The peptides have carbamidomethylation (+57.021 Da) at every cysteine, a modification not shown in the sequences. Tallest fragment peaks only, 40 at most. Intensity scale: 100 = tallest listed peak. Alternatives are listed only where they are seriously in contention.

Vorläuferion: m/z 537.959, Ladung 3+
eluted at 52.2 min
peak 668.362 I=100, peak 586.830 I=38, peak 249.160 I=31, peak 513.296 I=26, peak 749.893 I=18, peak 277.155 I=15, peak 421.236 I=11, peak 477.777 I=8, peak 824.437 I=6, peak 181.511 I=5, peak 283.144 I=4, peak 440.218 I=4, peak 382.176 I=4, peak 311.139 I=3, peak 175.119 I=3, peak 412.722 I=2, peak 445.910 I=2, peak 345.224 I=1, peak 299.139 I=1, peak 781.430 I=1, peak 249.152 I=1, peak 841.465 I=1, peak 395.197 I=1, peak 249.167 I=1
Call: LYYFAIPGRGEVAR
Confidence: firm, 99%
Theoretical neutral mass: 1610.8569 Da | Backbone bonds with an ion: 8 of 13 | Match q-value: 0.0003 | Protein: Uncharacterized protein (CHLRE_16g688550v5, A8JBA7) | Protein's organism: Chlamydomonas reinhardtii | Observed mass: 1610.855 Da
Peak identities:
peak 668.362 I=100 [y12(2+)], peak 586.830 I=38 [y11(2+)], peak 249.160 I=31 [a2], peak 513.296 I=26 [y10(2+)], peak 749.893 I=18 [y13(2+)], peak 277.155 I=15 [b2], peak 421.236 I=11 [y8(2+)], peak 477.777 I=8 [y9(2+)], peak 824.437 I=6 [y8-NH3], peak 181.511 I=5 [none], peak 283.144 I=4 [int(YF-CO)], peak 440.218 I=4 [b3], peak 382.176 I=4 [int(YFA)], peak 311.139 I=3 [int(YF)], peak 175.119 I=3 [y1], peak 412.722 I=2 [y8-NH3(2+)], peak 445.910 I=2 [y12(3+)], peak 345.224 I=1 [y3], peak 299.139 I=1 [none], peak 781.430 I=1 [none], peak 249.152 I=1 [none], peak 841.465 I=1 [y8], peak 395.197 I=1 [none], peak 249.167 I=1 [none]

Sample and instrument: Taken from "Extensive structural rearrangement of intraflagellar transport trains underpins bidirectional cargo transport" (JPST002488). The sample was obtained from Chlamydomonas reinhardtii. The sample: strain: CC-4422 (dhc1b-3, mt+); genotype: dhc1b-3 temperature-sensitive dynein-2 heavy chain mutant; material: cilia; treatment: 34 °C for 10 hours, in situ DSSO cross-linking; medium: Tris-acetate-phosphate (TAP); extract: DSSO cross-linked peptides, size exclusion chromatography fraction; fraction: SEC B12. Enzyme used for proteolysis: trypsin. Spectrometer: Orbitrap Eclipse.